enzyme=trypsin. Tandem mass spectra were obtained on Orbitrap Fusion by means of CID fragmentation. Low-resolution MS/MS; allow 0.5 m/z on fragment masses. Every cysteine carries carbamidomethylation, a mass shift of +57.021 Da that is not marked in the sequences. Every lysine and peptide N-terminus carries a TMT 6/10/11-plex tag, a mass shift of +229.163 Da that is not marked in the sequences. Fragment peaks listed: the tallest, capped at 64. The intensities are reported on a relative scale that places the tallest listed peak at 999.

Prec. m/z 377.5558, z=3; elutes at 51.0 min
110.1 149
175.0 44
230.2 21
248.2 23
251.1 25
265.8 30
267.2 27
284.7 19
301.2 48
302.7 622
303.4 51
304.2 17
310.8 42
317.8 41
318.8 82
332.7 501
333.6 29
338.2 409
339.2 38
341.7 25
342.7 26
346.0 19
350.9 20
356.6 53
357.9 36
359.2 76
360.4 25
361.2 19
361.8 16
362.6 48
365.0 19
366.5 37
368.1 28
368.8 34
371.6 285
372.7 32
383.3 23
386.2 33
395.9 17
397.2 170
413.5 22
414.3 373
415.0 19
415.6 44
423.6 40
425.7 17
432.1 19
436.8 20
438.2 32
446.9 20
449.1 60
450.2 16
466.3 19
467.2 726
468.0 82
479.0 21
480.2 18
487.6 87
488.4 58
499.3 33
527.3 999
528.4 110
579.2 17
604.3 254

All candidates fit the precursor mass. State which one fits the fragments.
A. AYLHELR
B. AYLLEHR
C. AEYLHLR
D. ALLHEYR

Answer: D

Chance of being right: 99%
Assigned peaks: 110.1 is immonium H; 175.0 is y1; 301.2 is b1; 302.7 is y4^2; 332.7 is b4^2; 338.2 is y2; 359.2 is y5^2; 371.6 is precursor-H2O^3; 386.2 is a2; 397.2 is b5^2; 414.3 is b2; 449.1 is y3-H2O; 450.2 is y3-H2O iso1; 467.2 is y3; 468.0 is y3 iso1; 499.3 is a3; 527.3 is b3; 528.4 is b3 iso1; 604.3 is y4